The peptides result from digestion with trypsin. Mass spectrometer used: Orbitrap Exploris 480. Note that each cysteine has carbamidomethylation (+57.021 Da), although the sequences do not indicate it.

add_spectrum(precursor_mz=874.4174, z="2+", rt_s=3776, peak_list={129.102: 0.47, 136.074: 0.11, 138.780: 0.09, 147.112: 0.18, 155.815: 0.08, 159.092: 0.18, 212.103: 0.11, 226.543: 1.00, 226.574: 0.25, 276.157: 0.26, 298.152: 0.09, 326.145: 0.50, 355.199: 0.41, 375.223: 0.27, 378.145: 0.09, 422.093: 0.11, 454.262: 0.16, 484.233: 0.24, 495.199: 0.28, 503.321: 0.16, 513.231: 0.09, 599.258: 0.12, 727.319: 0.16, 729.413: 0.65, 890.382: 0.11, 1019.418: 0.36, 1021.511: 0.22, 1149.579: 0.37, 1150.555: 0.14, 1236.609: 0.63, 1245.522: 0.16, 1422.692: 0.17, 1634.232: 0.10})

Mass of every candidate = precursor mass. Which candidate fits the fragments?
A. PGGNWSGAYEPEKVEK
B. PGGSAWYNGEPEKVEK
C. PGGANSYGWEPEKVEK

A

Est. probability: 99%
Explained peaks: 129.10: y1-H2O, 136.07: Imm-Y, 147.11: y1, 159.09: Imm-W, 212.10: b3, 276.16: y2, 298.15: a4, 326.15: b4, 355.20: internal PEK, 375.22: y3, 495.20: b5-NH3, 503.32: y4, 599.26: b6, 727.32: b8, 729.41: y6, 890.38: b9, 1019.42: b10, 1021.51: y8, 1149.58: y10, 1236.61: y11, 1245.52: b12, 1422.69: y12